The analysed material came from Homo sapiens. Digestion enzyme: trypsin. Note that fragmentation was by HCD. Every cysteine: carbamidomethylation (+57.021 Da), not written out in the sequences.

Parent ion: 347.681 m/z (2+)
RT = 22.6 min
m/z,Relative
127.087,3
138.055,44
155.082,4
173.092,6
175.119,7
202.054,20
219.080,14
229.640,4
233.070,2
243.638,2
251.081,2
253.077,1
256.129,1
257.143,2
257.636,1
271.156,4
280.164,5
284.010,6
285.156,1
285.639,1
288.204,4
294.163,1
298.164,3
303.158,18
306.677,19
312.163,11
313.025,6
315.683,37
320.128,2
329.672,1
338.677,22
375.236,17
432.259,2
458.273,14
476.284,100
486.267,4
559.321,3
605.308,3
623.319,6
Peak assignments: 155.082: b2-CH4SO; 175.119: y1; 219.080: b2; 229.640: y4-H2O 2+; 256.129: b3-CH4SO; 280.164: y5-CH4SO 2+; 288.204: y2; 303.158: y5-H2O 2+; 312.163: y5 2+; 315.683: prec-CH4SO 2+; 320.128: b3; 338.677: prec-H2O 2+; 375.236: y3; 458.273: y4-H2O; 476.284: y4; 559.321: y5-CH4SO; 605.308: y5-H2O; 623.319: y5
Rank 1: AM[+15.9949]TSLR, 99%
Modified residues: oxidation on M2
Calculated monoisotopic mass: 693.3480 Da
Explained intensity: 67%
Protein: Protein flightless-1 homolog (FLII, Q13045)
Position in protein: 31-36
Order not fixed by the main ion series: none